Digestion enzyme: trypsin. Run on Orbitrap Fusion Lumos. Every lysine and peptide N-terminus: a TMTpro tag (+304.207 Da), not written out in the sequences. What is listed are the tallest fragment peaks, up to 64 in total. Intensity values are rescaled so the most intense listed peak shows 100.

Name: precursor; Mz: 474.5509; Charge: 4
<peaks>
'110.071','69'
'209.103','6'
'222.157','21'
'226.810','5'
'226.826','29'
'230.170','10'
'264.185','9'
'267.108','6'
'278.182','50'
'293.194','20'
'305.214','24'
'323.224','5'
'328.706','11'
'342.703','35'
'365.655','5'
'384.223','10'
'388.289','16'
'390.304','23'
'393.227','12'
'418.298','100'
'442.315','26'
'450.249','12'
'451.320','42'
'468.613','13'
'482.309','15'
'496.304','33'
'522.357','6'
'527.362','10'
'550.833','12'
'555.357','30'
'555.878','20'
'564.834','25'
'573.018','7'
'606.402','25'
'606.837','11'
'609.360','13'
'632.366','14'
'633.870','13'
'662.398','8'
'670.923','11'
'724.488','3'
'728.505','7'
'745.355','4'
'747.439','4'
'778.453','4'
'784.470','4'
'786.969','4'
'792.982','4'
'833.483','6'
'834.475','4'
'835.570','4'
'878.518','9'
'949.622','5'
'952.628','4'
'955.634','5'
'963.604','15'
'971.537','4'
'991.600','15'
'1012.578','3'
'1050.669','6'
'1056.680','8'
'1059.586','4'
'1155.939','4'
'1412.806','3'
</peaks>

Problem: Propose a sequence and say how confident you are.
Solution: IHETNLKK (confident)

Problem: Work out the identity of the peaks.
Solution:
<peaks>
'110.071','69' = H immonium
'209.103','6' = unassigned
'222.157','21' = unassigned
'226.810','5' = unassigned
'226.826','29' = unassigned
'230.170','10' = unassigned
'264.185','9' = unassigned
'267.108','6' = internal-HE
'278.182','50' = b2 2+
'293.194','20' = unassigned
'305.214','24' = whole tag
'323.224','5' = unassigned
'328.706','11' = unassigned
'342.703','35' = b3 2+
'365.655','5' = unassigned
'384.223','10' = b4-H2O 2+
'388.289','16' = unassigned
'390.304','23' = a1
'393.227','12' = b4 2+
'418.298','100' = b1
'442.315','26' = y2 2+
'450.249','12' = b5 2+
'451.320','42' = y1
'468.613','13' = unassigned
'482.309','15' = unassigned
'496.304','33' = unassigned
'522.357','6' = unassigned
'527.362','10' = a2
'550.833','12' = unassigned
'555.357','30' = b2
'555.878','20' = y4 2+
'564.834','25' = unassigned
'573.018','7' = unassigned
'606.402','25' = y5 2+
'606.837','11' = unassigned
'609.360','13' = unassigned
'632.366','14' = unassigned
'633.870','13' = unassigned
'662.398','8' = unassigned
'670.923','11' = y6 2+
'724.488','3' = unassigned
'728.505','7' = unassigned
'745.355','4' = unassigned
'747.439','4' = unassigned
'778.453','4' = unassigned
'784.470','4' = unassigned
'786.969','4' = unassigned
'792.982','4' = unassigned
'833.483','6' = unassigned
'834.475','4' = unassigned
'835.570','4' = unassigned
'878.518','9' = unassigned
'949.622','5' = unassigned
'952.628','4' = unassigned
'955.634','5' = unassigned
'963.604','15' = unassigned
'971.537','4' = unassigned
'991.600','15' = unassigned
'1012.578','3' = b6
'1050.669','6' = unassigned
'1056.680','8' = unassigned
'1059.586','4' = unassigned
'1155.939','4' = unassigned
'1412.806','3' = unassigned
</peaks>

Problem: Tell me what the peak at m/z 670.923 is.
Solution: At m/z 670.923: y6 2+, corresponding to the last 6 residues (ETNLKK), charge 2+.